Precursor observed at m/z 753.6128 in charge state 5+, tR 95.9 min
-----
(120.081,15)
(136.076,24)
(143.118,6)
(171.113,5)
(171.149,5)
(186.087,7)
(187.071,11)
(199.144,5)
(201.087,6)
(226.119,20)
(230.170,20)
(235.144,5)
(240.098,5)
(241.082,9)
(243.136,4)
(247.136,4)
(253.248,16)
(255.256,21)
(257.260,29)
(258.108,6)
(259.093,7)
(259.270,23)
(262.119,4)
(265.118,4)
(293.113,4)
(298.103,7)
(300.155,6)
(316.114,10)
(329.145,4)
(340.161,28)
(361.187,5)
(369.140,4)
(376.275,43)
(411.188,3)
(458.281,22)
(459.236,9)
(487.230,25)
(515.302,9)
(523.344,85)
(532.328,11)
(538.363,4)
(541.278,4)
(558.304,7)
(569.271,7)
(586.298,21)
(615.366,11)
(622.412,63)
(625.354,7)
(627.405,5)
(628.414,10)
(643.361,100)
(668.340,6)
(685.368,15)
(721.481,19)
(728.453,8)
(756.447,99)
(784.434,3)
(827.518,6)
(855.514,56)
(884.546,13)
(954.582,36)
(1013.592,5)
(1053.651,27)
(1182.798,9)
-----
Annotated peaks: {"y1": 376.275, "y2": 523.344, "y3": 622.412, "y4": 721.481, "y5": 884.546, "y6": 1013.592, "b1": 458.281, "b2": 515.302, "b3": 643.361, "b4": 756.447, "b5": 855.514, "b6": 954.582, "b7": 1053.651, "b3-H2O": 625.354, "a3": 615.366, "a4": 728.453, "a5": 827.518, "VA-CO internal": 143.118, "VA internal": 171.113, "VV-CO internal": 171.149, "GQ internal": 186.087, "GE internal": 187.071, "VV internal": 199.144, "AE internal": 201.087, "PQ internal": 226.119, "EQ-H2O internal": 240.098, "EE-H2O internal": 241.082, "LE internal": 243.136, "EQ internal": 258.108, "EE internal": 259.093, "NF internal": 262.119, "EY-CO internal": 265.118, "EY internal": 293.113, "GEE-H2O internal": 298.103, "VAE internal": 300.155, "GEE internal": 316.114, "AEQ internal": 329.145, "PQN internal": 340.161, "NFV internal": 361.187, "PQNF internal": 487.230, "PQNFV internal": 586.298, "PQNFVV internal": 685.368, "imm F": 120.081, "imm Y": 136.076, "tag ion": 230.170}
Top candidate: (+229.16)-K(+100.02)GQLVVVPQNFVVAEQAGEEEGLEYVVFK(+229.16) - 40%
Precursor neutral mass: 3763.028 Da

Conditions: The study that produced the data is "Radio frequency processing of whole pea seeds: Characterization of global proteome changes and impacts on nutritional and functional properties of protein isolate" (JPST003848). organism=Lathyrus oleraceus subsp. oleraceus. Sample details: material: seed protein isolate. The peptides result from digestion with trypsin. Mass spectrometer: Q Exactive.